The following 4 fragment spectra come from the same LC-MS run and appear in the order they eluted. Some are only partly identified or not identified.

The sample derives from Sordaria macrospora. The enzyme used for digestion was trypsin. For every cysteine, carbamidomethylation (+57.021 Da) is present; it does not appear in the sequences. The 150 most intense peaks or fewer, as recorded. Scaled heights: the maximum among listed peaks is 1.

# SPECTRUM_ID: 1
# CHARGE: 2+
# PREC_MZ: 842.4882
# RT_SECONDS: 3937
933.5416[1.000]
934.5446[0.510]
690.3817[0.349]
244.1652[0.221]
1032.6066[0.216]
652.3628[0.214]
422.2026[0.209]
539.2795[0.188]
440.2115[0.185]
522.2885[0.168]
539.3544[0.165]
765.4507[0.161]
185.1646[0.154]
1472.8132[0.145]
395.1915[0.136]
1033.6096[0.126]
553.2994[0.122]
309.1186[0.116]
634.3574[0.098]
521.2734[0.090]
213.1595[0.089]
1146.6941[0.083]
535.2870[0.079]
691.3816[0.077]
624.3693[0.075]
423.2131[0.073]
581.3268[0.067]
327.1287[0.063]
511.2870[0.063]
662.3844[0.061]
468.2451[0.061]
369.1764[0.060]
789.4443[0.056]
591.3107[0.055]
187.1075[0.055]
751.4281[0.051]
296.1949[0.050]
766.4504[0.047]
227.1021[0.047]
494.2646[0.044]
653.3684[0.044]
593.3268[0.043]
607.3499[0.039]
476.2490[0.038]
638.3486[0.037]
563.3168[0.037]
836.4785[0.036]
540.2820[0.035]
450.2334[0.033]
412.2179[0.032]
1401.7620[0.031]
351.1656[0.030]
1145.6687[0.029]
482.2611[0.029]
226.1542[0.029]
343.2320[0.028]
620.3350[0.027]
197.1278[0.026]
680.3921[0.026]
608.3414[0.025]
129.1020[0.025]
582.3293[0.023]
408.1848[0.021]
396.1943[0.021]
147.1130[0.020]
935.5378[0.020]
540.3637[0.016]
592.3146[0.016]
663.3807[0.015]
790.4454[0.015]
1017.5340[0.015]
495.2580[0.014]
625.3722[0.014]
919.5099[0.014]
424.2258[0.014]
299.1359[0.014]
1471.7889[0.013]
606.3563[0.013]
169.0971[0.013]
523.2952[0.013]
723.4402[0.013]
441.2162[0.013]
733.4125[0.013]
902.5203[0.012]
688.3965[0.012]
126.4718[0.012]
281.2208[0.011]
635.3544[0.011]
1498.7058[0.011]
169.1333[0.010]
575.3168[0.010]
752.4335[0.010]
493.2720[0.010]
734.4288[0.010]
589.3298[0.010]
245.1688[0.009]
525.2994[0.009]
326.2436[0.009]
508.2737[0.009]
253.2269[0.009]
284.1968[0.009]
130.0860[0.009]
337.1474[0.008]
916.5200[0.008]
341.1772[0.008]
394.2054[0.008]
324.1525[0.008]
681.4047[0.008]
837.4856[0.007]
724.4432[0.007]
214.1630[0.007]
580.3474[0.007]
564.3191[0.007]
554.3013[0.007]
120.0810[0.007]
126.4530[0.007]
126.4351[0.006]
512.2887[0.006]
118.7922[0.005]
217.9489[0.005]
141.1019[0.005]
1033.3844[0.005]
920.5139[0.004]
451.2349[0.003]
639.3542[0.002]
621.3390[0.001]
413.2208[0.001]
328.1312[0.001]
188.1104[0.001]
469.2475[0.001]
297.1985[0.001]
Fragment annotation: 129.1020 -> y1-H2O; 130.0860 -> y1-NH3; 141.1019 -> internal-PA-CO; 147.1130 -> y1; 169.0971 -> internal-PA; 169.1333 -> internal-VP-CO; 185.1646 -> a2; 197.1278 -> internal-VP; 213.1595 -> b2; 214.1630 -> b2 13C; 226.1542 -> y2-H2O; 227.1021 -> internal-PE; 244.1652 -> y2; 245.1688 -> y2 13C; 284.1968 -> b3; 296.1949 -> internal-PVV; 297.1985 -> internal-PVV 13C; 324.1525 -> internal-PEP; 327.1287 -> internal-AD(-18.01)GT; 328.1312 -> internal-AD(-18.01)GT 13C; 343.2320 -> y3; 369.1764 -> internal-D(-18.01)GTI; 395.1915 -> internal-PAPE; 396.1943 -> internal-PAPE 13C; 511.2870 -> a6; 512.2887 -> a6 13C; 521.2734 -> b6-H2O; 522.2885 -> internal-PEPVV; 523.2952 -> internal-PEPVV 13C; 539.2795 -> b6; 539.3544 -> y5; 540.2820 -> b6 13C; 591.3107 -> internal-PAPEPV; 592.3146 -> internal-PAPEPV 13C; 624.3693 -> a7; 625.3722 -> a7 13C; 634.3574 -> b7-H2O; 652.3628 -> b7; 653.3684 -> b7 13C; 723.4402 -> a8; 724.4432 -> a8 13C; 733.4125 -> b8-H2O; 751.4281 -> b8; 752.4335 -> b8 13C; 765.4507 -> y7; 766.4504 -> y7 13C; 836.4785 -> y8; 837.4856 -> y8 13C; 916.5200 -> y9-NH3; 919.5099 -> b10; 920.5139 -> b10 13C; 933.5416 -> y9; 934.5446 -> y9 13C; 1032.6066 -> y10; 1033.6096 -> y10 13C; 1145.6687 -> y11; 1471.7889 -> y15
Leading candidate: LVAD(-18.01)GTIVPAPEPVVPK - moderate or LVADGT(-18.01)IVPAPEPVVPK - very weak
Taxon: Sordaria macrospora

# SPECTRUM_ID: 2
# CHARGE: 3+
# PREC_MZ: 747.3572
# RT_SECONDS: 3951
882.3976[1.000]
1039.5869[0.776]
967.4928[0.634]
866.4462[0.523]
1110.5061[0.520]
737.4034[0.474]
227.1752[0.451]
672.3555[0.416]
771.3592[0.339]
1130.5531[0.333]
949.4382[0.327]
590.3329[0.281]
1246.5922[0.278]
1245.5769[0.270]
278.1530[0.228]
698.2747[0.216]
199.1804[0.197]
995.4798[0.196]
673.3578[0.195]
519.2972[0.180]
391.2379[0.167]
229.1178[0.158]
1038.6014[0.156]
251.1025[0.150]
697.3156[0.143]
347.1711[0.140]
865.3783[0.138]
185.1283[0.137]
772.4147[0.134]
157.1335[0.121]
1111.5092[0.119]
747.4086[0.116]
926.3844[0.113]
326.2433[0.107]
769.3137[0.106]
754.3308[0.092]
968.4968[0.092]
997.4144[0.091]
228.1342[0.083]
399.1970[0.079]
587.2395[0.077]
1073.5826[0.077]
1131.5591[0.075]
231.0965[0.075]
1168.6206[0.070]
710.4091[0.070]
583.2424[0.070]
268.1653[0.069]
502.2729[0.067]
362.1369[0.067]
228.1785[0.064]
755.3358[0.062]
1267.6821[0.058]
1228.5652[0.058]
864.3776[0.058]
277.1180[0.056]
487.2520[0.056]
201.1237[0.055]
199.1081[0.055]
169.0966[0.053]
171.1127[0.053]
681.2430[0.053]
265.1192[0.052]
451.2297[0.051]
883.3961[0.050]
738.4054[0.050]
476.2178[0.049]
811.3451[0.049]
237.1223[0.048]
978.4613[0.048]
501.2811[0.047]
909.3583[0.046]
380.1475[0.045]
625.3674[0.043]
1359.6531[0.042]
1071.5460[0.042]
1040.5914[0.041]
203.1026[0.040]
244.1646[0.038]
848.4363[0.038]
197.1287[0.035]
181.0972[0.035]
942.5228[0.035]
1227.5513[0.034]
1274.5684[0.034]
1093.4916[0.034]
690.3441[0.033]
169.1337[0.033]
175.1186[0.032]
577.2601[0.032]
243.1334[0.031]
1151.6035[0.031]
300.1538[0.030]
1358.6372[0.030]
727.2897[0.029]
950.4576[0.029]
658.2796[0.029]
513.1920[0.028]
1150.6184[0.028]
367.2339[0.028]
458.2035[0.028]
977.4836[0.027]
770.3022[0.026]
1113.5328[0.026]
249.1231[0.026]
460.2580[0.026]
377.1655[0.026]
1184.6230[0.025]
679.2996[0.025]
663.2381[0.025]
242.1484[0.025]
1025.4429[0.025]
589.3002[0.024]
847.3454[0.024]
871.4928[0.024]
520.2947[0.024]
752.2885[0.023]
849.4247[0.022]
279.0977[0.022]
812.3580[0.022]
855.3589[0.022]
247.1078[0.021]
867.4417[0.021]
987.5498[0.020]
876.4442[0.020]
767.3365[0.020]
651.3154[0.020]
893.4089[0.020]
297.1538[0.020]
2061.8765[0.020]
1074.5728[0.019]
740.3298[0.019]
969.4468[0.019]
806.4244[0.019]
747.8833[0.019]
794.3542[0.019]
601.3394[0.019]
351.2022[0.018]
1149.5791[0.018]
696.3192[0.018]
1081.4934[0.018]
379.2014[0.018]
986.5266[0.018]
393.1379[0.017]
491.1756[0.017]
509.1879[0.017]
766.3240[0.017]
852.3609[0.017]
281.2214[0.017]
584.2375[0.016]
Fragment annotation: 157.1335 -> a2; 185.1283 -> b2; 201.1237 -> internal-ID-CO; 203.1026 -> internal-TE-CO; 229.1178 -> internal-ID; 231.0965 -> internal-TE; 237.1223 -> internal-YT-CO; 242.1484 -> internal-QI; 247.1078 -> internal-YT-H2O; 249.1231 -> internal-EF-CO; 251.1025 -> internal-DY-CO; 265.1192 -> internal-YT; 277.1180 -> internal-EF; 278.1530 -> y2; 279.0977 -> internal-DY; 300.1538 -> b3; 347.1711 -> internal-FAQ; 362.1369 -> internal-DYT-H2O; 380.1475 -> internal-DYT; 391.2379 -> y3; 460.2580 -> internal-FAQI; 476.2178 -> internal-EFAQ; 502.2729 -> y4-NH3; 509.1879 -> internal-DYTE; 519.2972 -> y4; 590.3329 -> y5; 679.2996 -> b7-H2O; 697.3156 -> b7; 737.4034 -> y6; 738.4054 -> y6 13C; 754.3308 -> b8; 755.3358 -> b8 13C; 848.4363 -> y7-H2O; 849.4247 -> y7-NH3; 864.3776 -> b9-H2O; 865.3783 -> b9-NH3; 866.4462 -> y7; 867.4417 -> y7 13C; 882.3976 -> b9; 883.3961 -> b9 13C; 950.4576 -> y8-NH3; 967.4928 -> y8; 968.4968 -> y8 13C; 978.4613 -> b10-NH3; 995.4798 -> b10; 1093.4916 -> b11-NH3; 1110.5061 -> b11; 1111.5092 -> b11 13C; 1113.5328 -> y9-NH3; 1130.5531 -> y9; 1131.5591 -> y9 13C; 1228.5652 -> y10-NH3; 1245.5769 -> y10
Leading candidate: LADKN(-17.03)GDGQIDYTEFAQIMK - moderate

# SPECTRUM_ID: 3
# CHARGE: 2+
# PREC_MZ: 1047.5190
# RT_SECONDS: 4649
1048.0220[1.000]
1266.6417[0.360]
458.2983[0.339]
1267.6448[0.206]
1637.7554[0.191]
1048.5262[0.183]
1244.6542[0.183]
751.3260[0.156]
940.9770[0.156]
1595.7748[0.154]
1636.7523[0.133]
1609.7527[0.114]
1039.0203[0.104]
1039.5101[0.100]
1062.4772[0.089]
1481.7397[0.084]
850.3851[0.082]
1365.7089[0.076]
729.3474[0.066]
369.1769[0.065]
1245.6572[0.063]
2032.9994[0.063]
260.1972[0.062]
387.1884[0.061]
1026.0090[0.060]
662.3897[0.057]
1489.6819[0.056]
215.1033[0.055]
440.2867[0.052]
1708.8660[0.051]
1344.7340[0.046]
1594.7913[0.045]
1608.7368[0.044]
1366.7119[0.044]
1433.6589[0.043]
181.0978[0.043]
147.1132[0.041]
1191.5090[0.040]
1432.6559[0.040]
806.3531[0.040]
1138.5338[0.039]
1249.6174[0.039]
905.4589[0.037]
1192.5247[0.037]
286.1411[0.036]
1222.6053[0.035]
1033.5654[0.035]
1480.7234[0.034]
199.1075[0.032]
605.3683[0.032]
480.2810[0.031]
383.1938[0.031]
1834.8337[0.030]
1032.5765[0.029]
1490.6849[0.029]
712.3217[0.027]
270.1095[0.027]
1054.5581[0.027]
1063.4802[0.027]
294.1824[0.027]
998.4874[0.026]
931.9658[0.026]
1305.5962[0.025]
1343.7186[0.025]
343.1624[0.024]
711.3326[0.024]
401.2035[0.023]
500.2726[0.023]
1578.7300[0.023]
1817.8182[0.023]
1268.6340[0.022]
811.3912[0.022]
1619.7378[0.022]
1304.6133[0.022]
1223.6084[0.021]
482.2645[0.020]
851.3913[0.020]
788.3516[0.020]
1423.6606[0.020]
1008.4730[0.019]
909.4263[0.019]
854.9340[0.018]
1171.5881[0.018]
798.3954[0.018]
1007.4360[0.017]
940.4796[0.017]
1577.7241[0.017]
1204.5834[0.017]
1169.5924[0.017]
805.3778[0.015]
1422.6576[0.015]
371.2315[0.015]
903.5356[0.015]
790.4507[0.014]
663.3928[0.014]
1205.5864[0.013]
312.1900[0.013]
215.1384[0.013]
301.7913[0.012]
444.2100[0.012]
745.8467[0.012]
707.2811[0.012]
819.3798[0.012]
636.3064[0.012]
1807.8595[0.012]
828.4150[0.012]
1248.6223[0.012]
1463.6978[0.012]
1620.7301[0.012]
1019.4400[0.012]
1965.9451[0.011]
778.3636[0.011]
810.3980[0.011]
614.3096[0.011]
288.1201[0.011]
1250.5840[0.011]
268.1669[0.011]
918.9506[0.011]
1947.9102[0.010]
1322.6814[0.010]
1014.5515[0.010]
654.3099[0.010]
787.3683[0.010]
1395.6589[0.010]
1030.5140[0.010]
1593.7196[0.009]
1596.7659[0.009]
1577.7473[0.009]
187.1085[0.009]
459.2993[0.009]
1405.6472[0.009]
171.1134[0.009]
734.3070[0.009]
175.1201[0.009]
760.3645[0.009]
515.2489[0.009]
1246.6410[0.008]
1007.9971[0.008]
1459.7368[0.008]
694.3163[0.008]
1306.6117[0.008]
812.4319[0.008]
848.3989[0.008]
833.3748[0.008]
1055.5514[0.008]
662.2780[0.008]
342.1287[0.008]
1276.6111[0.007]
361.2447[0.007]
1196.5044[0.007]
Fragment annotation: 147.1132 -> y1; 171.1134 -> internal-PT-CO; 181.0978 -> internal-PT-H2O; 187.1085 -> a2; 199.1075 -> internal-PT; 215.1033 -> b2; 215.1384 -> internal-TL; 260.1972 -> y2; 270.1095 -> internal-DAT-H2O; 286.1411 -> b3; 288.1201 -> internal-DAT; 343.1624 -> internal-LND; 361.2447 -> y3; 369.1769 -> b4-H2O; 387.1884 -> b4; 401.2035 -> internal-DATL; 440.2867 -> y4-H2O; 444.2100 -> internal-TLND; 458.2983 -> y4; 459.2993 -> y4 13C; 482.2645 -> b5-H2O; 500.2726 -> b5; 605.3683 -> y5; 614.3096 -> b6; 662.2780 -> internal-PD(+21.98)EIQG; 662.3897 -> y6; 663.3928 -> y6 13C; 711.3326 -> b7-H2O; 712.3217 -> b7-NH3; 729.3474 -> b7; 790.4507 -> y7; 810.3980 -> b8-H2O; 811.3912 -> b8-NH3; 828.4150 -> b8; 903.5356 -> y8; 931.9658 -> y17-NH3++; 940.4796 -> y17++; 1032.5765 -> y9; 1039.0203 -> p-NH3++; 1062.4772 -> b10; 1063.4802 -> b10 13C; 1169.5924 -> y10; 1191.5090 -> b11; 1248.6223 -> y11-H2O; 1249.6174 -> y11-NH3; 1266.6417 -> y11; 1267.6448 -> y11 13C; 1276.6111 -> a12; 1304.6133 -> b12; 1365.7089 -> y12; 1366.7119 -> y12 13C; 1432.6559 -> b13; 1433.6589 -> b13 13C; 1463.6978 -> y13-NH3; 1480.7234 -> y13; 1489.6819 -> b14; 1490.6849 -> b14 13C; 1577.7473 -> y14-NH3; 1594.7913 -> y14; 1619.7378 -> b15-NH3; 1620.7301 -> b15-NH3 13C; 1636.7523 -> b15; 1637.7554 -> b15 13C; 1817.8182 -> b17-NH3; 1834.8337 -> b17
Leading candidate: VDATLNDVPDEIQGFPTIK with a sodium ion in place of a proton (+21.982 Da); the site is not settled - strong
Taxon: Sordaria macrospora

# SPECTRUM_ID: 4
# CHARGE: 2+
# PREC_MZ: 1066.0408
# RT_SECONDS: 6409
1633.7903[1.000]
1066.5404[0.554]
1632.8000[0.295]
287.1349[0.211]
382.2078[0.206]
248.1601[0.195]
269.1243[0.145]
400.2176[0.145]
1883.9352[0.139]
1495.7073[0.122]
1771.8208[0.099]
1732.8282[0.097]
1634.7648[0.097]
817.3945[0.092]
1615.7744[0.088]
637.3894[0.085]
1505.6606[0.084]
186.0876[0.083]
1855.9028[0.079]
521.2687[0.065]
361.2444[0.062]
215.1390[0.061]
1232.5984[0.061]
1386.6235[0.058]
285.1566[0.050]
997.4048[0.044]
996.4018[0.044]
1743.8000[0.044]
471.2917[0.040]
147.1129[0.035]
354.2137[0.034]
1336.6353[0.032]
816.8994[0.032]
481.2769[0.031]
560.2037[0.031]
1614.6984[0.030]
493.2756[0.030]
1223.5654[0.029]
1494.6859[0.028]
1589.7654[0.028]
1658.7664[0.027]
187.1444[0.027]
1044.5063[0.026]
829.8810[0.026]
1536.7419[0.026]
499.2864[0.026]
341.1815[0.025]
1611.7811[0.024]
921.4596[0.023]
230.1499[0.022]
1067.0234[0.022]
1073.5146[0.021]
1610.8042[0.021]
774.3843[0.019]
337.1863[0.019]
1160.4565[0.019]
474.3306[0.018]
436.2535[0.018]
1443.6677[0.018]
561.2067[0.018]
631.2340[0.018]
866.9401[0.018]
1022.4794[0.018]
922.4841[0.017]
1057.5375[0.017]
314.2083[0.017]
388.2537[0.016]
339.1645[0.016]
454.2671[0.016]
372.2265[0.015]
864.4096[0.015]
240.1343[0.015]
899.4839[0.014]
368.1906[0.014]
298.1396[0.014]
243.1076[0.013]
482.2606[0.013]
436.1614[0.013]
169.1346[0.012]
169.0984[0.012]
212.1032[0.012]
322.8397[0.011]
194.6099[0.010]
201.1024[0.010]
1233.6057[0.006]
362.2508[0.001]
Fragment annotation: 147.1129 -> y1; 169.0984 -> internal-PA; 186.0876 -> b2; 187.1444 -> internal-TL-CO; 215.1390 -> internal-TL; 230.1499 -> y2-H2O; 248.1601 -> y2; 269.1243 -> b3-H2O; 287.1349 -> b3; 314.2083 -> internal-TLV; 361.2444 -> y3; 362.2508 -> y3 13C; 372.2265 -> a4; 382.2078 -> b4-H2O; 400.2176 -> b4; 471.2917 -> a5; 474.3306 -> y4; 481.2769 -> b5-H2O; 482.2606 -> b5-NH3; 499.2864 -> b5; 637.3894 -> y5; 816.8994 -> y13++; 899.4839 -> y7; 1057.5375 -> p-NH3++; 1232.5984 -> b11; 1233.6057 -> b11 13C; 1494.6859 -> b13; 1615.7744 -> y13-NH3; 1632.8000 -> y13; 1883.9352 -> b16
Leading candidate: GQTLVPAELWDFDYLITK, carrying a sodium ion in place of a proton (+21.982 Da) at an undetermined site - strong
Taxon: Sordaria macrospora